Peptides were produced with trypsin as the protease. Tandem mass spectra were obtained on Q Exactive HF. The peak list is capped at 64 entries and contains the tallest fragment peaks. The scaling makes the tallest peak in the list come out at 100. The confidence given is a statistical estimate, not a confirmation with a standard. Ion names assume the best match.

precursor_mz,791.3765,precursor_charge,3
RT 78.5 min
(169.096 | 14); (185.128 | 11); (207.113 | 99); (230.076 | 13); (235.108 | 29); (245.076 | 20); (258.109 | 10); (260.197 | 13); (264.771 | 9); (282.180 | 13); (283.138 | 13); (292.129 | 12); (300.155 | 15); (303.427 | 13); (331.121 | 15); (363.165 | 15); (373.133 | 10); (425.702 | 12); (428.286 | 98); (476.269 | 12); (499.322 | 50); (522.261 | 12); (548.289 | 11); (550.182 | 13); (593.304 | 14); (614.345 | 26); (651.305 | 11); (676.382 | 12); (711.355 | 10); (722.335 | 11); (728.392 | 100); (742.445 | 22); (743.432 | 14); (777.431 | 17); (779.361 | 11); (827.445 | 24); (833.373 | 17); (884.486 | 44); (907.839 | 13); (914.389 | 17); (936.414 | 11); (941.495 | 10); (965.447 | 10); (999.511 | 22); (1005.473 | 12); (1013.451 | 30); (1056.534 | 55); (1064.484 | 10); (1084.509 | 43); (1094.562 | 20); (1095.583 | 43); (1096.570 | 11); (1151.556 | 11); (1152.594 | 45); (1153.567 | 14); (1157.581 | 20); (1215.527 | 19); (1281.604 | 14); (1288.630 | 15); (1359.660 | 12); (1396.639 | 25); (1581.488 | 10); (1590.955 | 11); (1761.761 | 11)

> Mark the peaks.
260.20 [y2 +IK], 428.29 [y4 +PA], 499.32 [y5 +A], 614.35 [y6 +D], 728.39 [y7 +N], 884.49 [y9 +GV], 999.51 [y10 +D], 1056.53 [y11 +G], 1157.58 [y12 +T], 1288.63 [y13 +M], 1359.66 [y14 +A], 1005.47 [y20++], 235.11 [b2 +AY], 363.17 [b3 +Q], 914.39 [b8], 1013.45 [b9 +V], 1084.51 [b10 +A], 1215.53 [b11 +M], 711.36 [y7-NH3], 207.11 [a2], 169.10 [internal AP], 185.13 [internal AI], 230.08 [internal ND], 245.08 [internal EN(deam)], 258.11 [internal QE], 282.18 [internal PAI], 292.13 [internal YQ], 373.13 [internal QEN(deam)]

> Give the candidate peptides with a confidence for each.
AYQEN(deam)GHIVAMTGDGVNDAPAIK
How sure: 0.95